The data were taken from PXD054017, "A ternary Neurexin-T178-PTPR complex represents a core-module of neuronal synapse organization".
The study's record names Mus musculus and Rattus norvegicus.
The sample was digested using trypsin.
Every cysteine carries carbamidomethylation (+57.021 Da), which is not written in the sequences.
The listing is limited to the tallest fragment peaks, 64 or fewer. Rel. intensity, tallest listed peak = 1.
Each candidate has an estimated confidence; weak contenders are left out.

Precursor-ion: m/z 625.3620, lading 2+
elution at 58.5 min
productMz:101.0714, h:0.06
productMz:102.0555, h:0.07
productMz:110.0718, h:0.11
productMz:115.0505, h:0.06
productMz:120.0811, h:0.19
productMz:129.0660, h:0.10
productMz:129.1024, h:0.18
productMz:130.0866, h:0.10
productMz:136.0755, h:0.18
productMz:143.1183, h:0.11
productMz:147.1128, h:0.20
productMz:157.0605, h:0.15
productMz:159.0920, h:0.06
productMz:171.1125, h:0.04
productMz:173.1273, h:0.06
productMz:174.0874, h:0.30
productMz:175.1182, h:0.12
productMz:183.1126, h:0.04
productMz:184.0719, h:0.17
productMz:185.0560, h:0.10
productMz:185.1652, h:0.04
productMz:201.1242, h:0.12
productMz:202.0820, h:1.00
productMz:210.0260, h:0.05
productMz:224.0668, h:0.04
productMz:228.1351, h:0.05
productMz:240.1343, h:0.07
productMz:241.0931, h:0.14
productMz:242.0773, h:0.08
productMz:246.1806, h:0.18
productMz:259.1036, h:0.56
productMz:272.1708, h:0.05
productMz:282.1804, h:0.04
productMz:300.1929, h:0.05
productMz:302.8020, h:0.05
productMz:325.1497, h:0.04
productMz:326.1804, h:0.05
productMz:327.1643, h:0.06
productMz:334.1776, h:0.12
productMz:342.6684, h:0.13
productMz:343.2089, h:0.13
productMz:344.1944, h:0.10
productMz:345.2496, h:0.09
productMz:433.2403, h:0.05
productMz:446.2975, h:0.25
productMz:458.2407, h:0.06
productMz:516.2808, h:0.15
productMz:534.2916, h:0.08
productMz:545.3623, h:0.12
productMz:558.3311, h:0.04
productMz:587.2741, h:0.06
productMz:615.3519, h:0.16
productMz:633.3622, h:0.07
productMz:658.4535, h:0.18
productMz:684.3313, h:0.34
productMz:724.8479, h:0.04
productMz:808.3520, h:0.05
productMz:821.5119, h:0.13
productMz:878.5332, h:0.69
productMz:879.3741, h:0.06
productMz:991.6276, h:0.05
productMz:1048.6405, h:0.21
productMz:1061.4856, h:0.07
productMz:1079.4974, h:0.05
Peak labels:
y1-H2O: 129.1024
y1-NH3: 130.0866
immonium Y: 136.0755
internal GI-CO: 143.1183
y1: 147.1128
internal GI: 171.1125
internal VT-CO: 173.1273
a2: 174.0874
internal VT-H2O: 183.1126
b2-H2O: 184.0719
b2-NH3: 185.0560
internal VT: 201.1242
b2: 202.0820
internal GIG: 228.1351
b3-H2O: 241.0931
b3-NH3: 242.0773
y2: 246.1806
b3: 259.1036
internal VTV-H2O: 282.1804
internal VTV: 300.1929
internal IGY: 334.1776
y3: 345.2496
y4: 446.2975
y5: 545.3623
y6: 658.4535
y7: 821.5119
y8: 878.5332
y9: 991.6276
y10: 1048.6405
First choice: NSGIGYLVTVVK
Certainty: firm, 99%
Modifications: none
Chemical formula: C57H96N14O17
Theoretical neutral mass: 1248.7078 Da
Error: +1.3 ppm
Explained intensity: 65%
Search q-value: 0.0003
Neutral mass: 1248.709 Da
Residues the ladder does not order: N1-S2